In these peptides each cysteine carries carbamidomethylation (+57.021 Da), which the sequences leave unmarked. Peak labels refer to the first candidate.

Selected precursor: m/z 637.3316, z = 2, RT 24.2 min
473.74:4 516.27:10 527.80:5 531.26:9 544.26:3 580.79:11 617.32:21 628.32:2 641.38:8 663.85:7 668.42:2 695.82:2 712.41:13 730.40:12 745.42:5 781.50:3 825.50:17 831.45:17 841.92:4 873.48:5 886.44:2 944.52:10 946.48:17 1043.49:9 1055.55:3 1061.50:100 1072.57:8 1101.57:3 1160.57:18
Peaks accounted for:
- y4, 516.27
- y5, 617.32
- y6, 730.40
- y7, 831.45
- y8, 946.48
- y8(2+), 473.74
- y9, 1061.50
- y9(2+), 531.26
- y10, 1160.57
- y10(2+), 580.79
- b5, 544.26
- y9-H2O, 1043.49
Possible sequences:
1) IVDDTITHFGR (prob. 99%)
PTMs: none | Calculated mass: 1272.6463 Da | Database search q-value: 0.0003 | Organism: Arabidopsis thaliana | Precursor neutral mass: 1272.649 Da

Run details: Sample: Arabidopsis thaliana. Digested with trypsin. Measured on Q Exactive.